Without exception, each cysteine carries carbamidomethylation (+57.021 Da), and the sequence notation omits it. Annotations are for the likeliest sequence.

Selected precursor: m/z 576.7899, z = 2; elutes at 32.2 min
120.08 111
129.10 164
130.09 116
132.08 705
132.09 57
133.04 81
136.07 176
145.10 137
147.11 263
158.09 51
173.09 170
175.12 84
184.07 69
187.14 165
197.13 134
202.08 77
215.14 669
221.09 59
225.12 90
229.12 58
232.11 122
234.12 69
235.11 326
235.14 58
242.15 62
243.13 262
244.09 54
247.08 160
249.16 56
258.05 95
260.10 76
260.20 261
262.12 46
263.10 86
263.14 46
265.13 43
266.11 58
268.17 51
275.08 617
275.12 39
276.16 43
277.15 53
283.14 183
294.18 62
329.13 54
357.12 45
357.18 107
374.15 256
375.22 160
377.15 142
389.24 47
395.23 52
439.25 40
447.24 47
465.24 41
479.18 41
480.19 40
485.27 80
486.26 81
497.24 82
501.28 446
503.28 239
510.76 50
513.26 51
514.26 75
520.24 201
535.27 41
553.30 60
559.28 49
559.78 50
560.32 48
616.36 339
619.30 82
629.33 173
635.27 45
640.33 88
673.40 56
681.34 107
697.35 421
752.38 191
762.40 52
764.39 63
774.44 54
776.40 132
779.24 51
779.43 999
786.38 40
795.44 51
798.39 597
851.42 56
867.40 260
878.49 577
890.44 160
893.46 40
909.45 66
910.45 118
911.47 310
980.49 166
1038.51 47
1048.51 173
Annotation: y1 +K = 147.11, y2 +I = 260.20, y3 +D = 375.22, y4 +Q = 503.28, y5 +L = 616.36, y6 +Y = 779.43, y7 +V = 878.49, b2 +NC = 275.08, b3 +V = 374.15, y1-H2O = 129.10, y1-NH3 = 130.09, y4-H2O = 485.27, y6-NH3 = 762.40, y8-H2O++ = 510.76, b2-NH3 = 258.05, b3-NH3 = 357.12, a2 = 247.08, LQD internal = 357.18, YLQD internal = 520.24, imm. C(cam) = 133.04, imm. Y = 136.07
Likeliest peptide: NCVYLQDIK, probability 0.99
Error: +0.7 ppm | Explained intensity: 35% | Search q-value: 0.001 | Protein: Coatomer subunit beta (copb-1, Q9TYL9) | Measured neutral mass: 1151.565 Da | Order not shown by the fragments: N1-C2

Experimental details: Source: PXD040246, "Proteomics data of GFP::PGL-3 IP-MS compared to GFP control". This sample is of Caenorhabditis elegans origin. Experimental condition: material: embryos; treatment: heat stress (26 °C); extract: GFP-Trap immunoprecipitation. Proteolytic enzyme: trypsin. Data were collected with HCD fragmentation on Orbitrap Exploris 480.